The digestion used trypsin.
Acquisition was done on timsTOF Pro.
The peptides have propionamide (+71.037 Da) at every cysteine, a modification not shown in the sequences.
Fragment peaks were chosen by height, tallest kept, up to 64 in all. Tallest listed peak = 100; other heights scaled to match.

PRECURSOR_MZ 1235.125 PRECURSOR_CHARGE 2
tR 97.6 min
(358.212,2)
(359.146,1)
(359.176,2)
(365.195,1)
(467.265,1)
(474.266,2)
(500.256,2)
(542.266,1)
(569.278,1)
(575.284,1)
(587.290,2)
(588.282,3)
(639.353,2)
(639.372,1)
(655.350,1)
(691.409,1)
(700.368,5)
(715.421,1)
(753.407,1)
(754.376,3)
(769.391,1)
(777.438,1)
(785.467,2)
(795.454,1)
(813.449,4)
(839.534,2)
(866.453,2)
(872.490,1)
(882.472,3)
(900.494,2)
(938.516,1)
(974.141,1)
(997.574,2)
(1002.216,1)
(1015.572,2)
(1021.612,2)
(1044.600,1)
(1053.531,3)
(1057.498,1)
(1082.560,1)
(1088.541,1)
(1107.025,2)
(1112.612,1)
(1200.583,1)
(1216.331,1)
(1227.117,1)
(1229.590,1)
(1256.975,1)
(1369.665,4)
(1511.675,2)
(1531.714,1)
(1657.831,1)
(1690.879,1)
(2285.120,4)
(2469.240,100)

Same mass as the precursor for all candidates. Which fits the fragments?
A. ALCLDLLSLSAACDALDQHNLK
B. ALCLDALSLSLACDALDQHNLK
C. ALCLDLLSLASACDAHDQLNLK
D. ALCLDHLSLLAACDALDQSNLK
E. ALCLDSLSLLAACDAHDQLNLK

ALCLDLLSLSAACDALDQHNLK, option A. Ion types: b and y; matched: 11 for A, 7 for B, 8 for C, 3 for D and 6 for E.

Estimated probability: 99%
Peaks accounted for:
m/z 2469.240: precursor
m/z 700.368: b6
m/z 813.449: b7
m/z 1369.665: y12
m/z 2285.120: y20
m/z 754.376: y6
m/z 1053.531: y9
m/z 882.472: b8-H2O
m/z 587.290: b5
m/z 639.353: y5
m/z 900.494: b8
m/z 359.176: b3
m/z 569.278: b5-H2O
m/z 872.490: a8
m/z 938.516: y8
m/z 795.454: b7-H2O